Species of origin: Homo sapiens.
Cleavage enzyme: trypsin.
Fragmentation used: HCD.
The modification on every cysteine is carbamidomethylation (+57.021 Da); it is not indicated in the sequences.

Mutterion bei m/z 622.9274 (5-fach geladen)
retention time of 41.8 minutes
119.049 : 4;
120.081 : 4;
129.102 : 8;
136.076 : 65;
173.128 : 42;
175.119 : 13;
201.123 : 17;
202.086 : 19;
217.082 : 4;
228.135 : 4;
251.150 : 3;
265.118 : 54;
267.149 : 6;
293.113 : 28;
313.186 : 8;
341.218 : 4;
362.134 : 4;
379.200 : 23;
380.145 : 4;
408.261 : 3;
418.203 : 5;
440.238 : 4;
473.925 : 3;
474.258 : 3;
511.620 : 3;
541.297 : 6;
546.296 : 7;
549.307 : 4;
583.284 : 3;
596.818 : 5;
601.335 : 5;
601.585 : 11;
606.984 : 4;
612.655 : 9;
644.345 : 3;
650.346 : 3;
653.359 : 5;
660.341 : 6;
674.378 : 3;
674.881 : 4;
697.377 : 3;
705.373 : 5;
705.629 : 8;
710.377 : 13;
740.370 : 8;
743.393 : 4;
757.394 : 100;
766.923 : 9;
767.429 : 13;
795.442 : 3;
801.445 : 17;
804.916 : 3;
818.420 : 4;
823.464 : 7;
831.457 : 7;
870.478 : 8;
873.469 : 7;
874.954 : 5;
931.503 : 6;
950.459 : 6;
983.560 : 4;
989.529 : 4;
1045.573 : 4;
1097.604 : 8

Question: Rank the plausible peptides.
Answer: YESLTDPSKLDSGKELHINLIPNKQDR
Posterior probability: 99%

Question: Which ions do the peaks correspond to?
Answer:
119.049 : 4 n/a;
120.081 : 4 n/a;
129.102 : 8 n/a;
136.076 : 65 imm(Y);
173.128 : 42 internal-SL-CO;
175.119 : 13 y1;
201.123 : 17 internal-SL;
202.086 : 19 n/a;
217.082 : 4 internal-ES;
228.135 : 4 internal-IN;
251.150 : 3 internal-LH;
265.118 : 54 a2;
267.149 : 6 n/a;
293.113 : 28 b2;
313.186 : 8 internal-PSK;
341.218 : 4 internal-INL;
362.134 : 4 b3-H2O;
379.200 : 23 y6++;
380.145 : 4 b3;
408.261 : 3 n/a;
418.203 : 5 y3;
440.238 : 4 n/a;
473.925 : 3 n/a;
474.258 : 3 n/a;
511.620 : 3 n/a;
541.297 : 6 internal-PSKLD;
546.296 : 7 y4;
549.307 : 4 y9++;
583.284 : 3 internal-PNKQD;
596.818 : 5 n/a;
601.335 : 5 n/a;
601.585 : 11 n/a;
606.984 : 4 n/a;
612.655 : 9 n/a;
644.345 : 3 n/a;
650.346 : 3 n/a;
653.359 : 5 n/a;
660.341 : 6 y5;
674.378 : 3 y11++;
674.881 : 4 y11++ isotope;
697.377 : 3 y18+++;
705.373 : 5 n/a;
705.629 : 8 n/a;
710.377 : 13 n/a;
740.370 : 8 y6-NH3;
743.393 : 4 n/a;
757.394 : 100 y6;
766.923 : 9 n/a;
767.429 : 13 n/a;
795.442 : 3 y13++;
801.445 : 17 y21+++;
804.916 : 3 n/a;
818.420 : 4 n/a;
823.464 : 7 n/a;
831.457 : 7 n/a;
870.478 : 8 y7;
873.469 : 7 y23+++;
874.954 : 5 n/a;
931.503 : 6 y16++;
950.459 : 6 n/a;
983.560 : 4 y8;
989.529 : 4 n/a;
1045.573 : 4 y18++;
1097.604 : 8 y9

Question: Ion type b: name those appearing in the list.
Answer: b2 and b3.

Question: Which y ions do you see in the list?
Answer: y1, y3, y4, y5, y6, y7, y8, y9, y11, y13, y16, y18, y21 and y23.